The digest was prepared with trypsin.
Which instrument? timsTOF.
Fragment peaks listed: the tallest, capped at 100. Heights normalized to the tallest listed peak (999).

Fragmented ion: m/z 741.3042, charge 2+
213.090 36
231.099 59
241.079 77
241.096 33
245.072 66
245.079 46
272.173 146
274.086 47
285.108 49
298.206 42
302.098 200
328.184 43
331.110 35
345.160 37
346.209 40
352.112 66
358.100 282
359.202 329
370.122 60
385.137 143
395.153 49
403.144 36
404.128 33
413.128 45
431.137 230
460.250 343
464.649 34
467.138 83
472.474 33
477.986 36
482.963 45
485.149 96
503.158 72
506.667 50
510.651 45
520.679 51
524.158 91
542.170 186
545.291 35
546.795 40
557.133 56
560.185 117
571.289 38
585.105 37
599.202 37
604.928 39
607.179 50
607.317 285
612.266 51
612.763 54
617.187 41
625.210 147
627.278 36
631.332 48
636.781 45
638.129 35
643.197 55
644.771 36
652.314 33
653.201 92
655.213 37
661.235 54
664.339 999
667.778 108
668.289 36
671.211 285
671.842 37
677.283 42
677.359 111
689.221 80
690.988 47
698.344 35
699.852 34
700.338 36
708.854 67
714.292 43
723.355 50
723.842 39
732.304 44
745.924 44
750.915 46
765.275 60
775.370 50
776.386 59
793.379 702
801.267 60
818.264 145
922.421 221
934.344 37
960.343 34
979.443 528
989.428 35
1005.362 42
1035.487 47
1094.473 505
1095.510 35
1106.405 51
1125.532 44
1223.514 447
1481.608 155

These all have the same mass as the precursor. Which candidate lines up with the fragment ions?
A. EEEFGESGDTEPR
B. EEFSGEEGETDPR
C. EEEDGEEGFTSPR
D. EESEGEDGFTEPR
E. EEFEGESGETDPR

It's C: EEEDGEEGFTSPR. Matched b and y ions: 4 for A, 4 for B, 15 for C, 4 for D and 3 for E.

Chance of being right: 0.99
Peaks accounted for:
664.339  y6
793.379  y7
979.443  y9
1094.473  y10
1223.514  y11
460.250  y4
359.202  y3
607.317  y5
671.211  b6-H2O
431.137  internal EEDG
922.421  y8
302.098  internal EDG
542.170  b5-H2O
272.173  y2
818.264  b7
560.185  b5
667.778  y12-H2O²⁺
485.149  b4-H2O
689.221  b6
241.079  b2-H2O
503.158  b4
370.122  b3-H2O
231.099  a2
612.763  y11²⁺ isotope
612.266  y11²⁺
775.370  y7-H2O
732.304  p-H2O²⁺